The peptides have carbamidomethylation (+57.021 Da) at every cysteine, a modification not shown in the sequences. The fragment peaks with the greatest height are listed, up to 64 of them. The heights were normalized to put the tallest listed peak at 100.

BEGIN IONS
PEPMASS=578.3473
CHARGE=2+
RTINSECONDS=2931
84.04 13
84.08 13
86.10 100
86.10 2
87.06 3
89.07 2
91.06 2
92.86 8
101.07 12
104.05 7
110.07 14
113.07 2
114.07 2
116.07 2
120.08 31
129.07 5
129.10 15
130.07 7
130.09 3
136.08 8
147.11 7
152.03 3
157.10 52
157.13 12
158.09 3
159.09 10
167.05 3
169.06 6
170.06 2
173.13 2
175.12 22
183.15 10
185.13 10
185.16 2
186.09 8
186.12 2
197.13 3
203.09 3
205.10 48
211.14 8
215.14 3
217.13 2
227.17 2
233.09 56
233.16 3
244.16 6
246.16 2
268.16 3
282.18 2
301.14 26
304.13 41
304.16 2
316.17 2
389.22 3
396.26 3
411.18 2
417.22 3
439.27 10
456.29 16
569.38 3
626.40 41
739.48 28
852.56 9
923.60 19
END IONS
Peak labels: y1 +R at 175.12, y2 +A at 246.16, y4 +PL at 456.29, y5 +L at 569.38, y6 +G at 626.40, y7 +L at 739.48, y8 +L at 852.56, y9 +A at 923.60, b2 +TM at 233.09, b3 +A at 304.13, b4 +L at 417.22, y1-NH3 at 158.09, y4-NH3 at 439.27, a2 at 205.10, a4 at 389.22, int(AL-CO) at 157.13, int(LP-CO) at 183.15, int(AL) at 185.13, int(MA) at 203.09, int(LP) at 211.14, int(LL) at 227.17, int(GLP) at 268.16, int(PLA) at 282.18, int(MAL) at 316.17, Imm-L/I at 86.10, Imm-M at 104.05
Top candidate: TMALLGLPLAR - almost certain, 99%
Modifications: none
Observed mass: 1154.680 Da

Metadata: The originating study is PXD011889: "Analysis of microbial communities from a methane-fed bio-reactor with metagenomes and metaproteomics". Sample conditions: organism: bioreactor microbial community (Methylocystis, Pseudoxanthomonas, Meiothermus); treatment: methane with selenate as electron acceptor. The enzyme used for digestion was trypsin. Measured on Q Exactive Plus (HCD).